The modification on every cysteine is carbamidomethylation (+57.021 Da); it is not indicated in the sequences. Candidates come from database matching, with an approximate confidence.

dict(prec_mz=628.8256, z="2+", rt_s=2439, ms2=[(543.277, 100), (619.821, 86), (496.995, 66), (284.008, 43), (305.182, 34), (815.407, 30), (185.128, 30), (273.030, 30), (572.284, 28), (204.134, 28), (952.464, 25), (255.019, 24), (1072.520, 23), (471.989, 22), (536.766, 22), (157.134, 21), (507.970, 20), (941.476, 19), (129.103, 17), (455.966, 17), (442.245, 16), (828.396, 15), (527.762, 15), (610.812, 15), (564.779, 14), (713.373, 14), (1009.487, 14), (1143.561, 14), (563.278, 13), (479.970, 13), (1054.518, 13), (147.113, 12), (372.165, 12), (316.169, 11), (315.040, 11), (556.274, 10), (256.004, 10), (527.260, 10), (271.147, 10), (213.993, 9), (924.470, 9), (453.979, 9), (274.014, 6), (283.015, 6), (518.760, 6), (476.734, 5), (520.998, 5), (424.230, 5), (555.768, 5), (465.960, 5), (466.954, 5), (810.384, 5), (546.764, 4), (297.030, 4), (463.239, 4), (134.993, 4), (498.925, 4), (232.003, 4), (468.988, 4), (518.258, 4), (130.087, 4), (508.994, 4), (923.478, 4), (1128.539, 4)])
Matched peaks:
y1 147.113
y2 204.134
y3 305.182
y4 442.245
y6 713.373
y7 828.396
y8 941.476
y9 1072.520
y9++ 536.766
y10 1143.561
y10++ 572.284
b2 185.128
b3 316.169
b7 815.407
b8 952.464
b8++ 476.734
b9++ 527.260
b10++ 555.768
y1-H2O 129.103
y1-NH3 130.087
y4-H2O 424.230
y7-H2O 810.384
y8-H2O 923.478
y9-H2O 1054.518
y9-H2O++ 527.762
y10-H2O++ 563.278
b9-H2O++ 518.258
b10-H2O++ 546.764
a2 157.134
a8 924.470
prec-H2O++ 619.821
Ranked matches:
* IAMLDRDHTGK (confidence 99%)
Chemical formula: C52H89N17O17S; Calculated mass: 1255.6343 Da; Mass error: +1.9 ppm; Bonds covered: 9 of 10; From protein: Grancalcin (GCA, P28676); Residues: 98-108

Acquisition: Sample source (organism): Homo sapiens. The fragmentation method was HCD.